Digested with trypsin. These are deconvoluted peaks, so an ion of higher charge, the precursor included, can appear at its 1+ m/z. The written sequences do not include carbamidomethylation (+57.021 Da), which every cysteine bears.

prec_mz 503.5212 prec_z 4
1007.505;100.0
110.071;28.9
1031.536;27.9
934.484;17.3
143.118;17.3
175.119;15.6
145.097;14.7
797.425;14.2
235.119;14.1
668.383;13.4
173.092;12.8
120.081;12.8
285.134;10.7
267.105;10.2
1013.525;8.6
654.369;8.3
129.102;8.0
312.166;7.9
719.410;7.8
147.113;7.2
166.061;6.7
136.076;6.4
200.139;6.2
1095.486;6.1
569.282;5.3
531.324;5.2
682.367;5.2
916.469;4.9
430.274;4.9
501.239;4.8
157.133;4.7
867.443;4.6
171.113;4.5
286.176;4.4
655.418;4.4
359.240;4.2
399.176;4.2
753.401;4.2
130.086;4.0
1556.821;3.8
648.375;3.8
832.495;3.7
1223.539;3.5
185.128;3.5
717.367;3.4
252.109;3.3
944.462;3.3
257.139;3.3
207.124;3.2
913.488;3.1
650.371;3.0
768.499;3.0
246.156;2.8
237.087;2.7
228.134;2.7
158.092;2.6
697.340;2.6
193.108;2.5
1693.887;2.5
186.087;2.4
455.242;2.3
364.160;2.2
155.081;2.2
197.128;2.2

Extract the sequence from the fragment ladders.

Precursor m/z 503.5212 at 4+ works out to 2010.056 Da neutral mass.

Reading from the C-terminal end, the y series starts at water plus a proton (19.018):
y1 175.119: +156.101 = R
y2 246.156: +71.037 = A
y3 359.240: +113.084 = L/I
y4 430.274: +71.034 = A
y5 531.324: +101.050 = T
y6 668.383: +137.059 = H
y7 797.425: +129.042 = E
y8 934.484: +137.059 = H
y9 1031.536: +97.052 = P
y? 1556.821: +525.285 = unidentified residues
y? 1693.887: +137.066 = H
Remainder from the last y ion to MH+: 317.18 = unidentified residues

We read the b series from the N-terminus, starting from a proton (1.007):
b2 171.113: +170.106 = a gap (could be A + V, or G + L/I, in either order)
b4 455.242: +284.129 = a gap (could be F + H, in either order)
b5 569.282: +114.040 = N
b6 682.367: +113.085 = L/I
b7 753.401: +71.034 = A
b8 867.443: +114.042 = N

Given the precursor mass, the b ion at 171.113 and the y ion at 1693.887 break bonds that are 147.07 apart: F
Given the precursor mass, the b ion at 867.443 and the y ion at 1031.536 break bonds that are 113.09 apart: L/I

Result: (170.106 Da)FHNLANLPHEHTALAR, incomplete where a mass is shown. L stands for leucine or isoleucine, which have the same mass.

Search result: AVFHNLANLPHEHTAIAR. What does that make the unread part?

- AV: calculated 170.106, observed 170.106
Calculated mass 2010.055 Da; observed 2010.056 Da.

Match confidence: very strong
Matched peaks:
  175.119 y1
  246.156 y2
  359.240 y3
  430.274 y4
  531.324 y5
  668.383 y6
  797.425 y7
  934.484 y8
  312.166 y8+++
  1031.536 y9
  1556.821 y14
  1693.887 y15
  171.113 b2
  455.242 b4
  569.282 b5
  682.367 b6
  753.401 b7
  867.443 b8
  158.092 y1-NH3
  650.371 y6-H2O
  916.469 y8-H2O
  1013.525 y9-H2O
  143.118 a2
  654.369 a6
  145.097 internal TA-CO
  155.081 internal TA-H2O
  157.133 internal LA-CO
  173.092 internal TA
  185.128 internal LA
  186.087 internal AN
  200.139 internal NL-CO
  207.124 internal PH-CO
  228.134 internal NL
  235.119 internal PH
  252.109 internal HN
  257.139 internal FH-CO
  285.134 internal FH
  286.176 internal TAI
  364.160 internal PHE
  399.176 internal FHN
  110.071 immonium H
  120.081 immonium F